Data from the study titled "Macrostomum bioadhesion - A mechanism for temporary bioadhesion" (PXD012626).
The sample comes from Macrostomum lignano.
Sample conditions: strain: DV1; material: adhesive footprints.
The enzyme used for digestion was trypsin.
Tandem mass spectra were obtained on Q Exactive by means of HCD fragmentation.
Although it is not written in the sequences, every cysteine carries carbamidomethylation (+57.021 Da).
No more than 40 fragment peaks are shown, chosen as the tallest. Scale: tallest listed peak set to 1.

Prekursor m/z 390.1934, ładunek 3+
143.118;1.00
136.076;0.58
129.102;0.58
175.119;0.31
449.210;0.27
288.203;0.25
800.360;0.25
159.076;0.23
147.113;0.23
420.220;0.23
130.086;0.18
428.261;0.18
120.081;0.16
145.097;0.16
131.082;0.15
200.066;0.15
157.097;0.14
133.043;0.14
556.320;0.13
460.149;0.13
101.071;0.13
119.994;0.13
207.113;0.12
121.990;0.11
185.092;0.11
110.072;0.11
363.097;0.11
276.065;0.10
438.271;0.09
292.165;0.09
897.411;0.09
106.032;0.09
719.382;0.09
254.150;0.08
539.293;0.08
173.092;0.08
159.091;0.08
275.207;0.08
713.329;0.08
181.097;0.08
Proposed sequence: TGLPSCDYKK (confidence 0.99)
PTMs: only the fixed ones; Calculated monoisotopic mass: 1167.5594 Da; Error: -0.9 ppm; Share of listed intensity explained: 44%; Bonds covered: 7 of 9; Order not shown by the fragments: T1-G2, C6-D7
Explained peaks:
147.113,y1
275.207,y2
438.271,y3
713.329,y5
800.360,y6
897.411,y7
449.210,y7²⁺
159.076,b2
129.102,y1-H2O
130.086,y1-NH3
254.150,b3-H2O
131.082,a2
363.097,internal-SCD
460.149,internal-PSCD
133.043,immonium C(cam)
136.076,immonium Y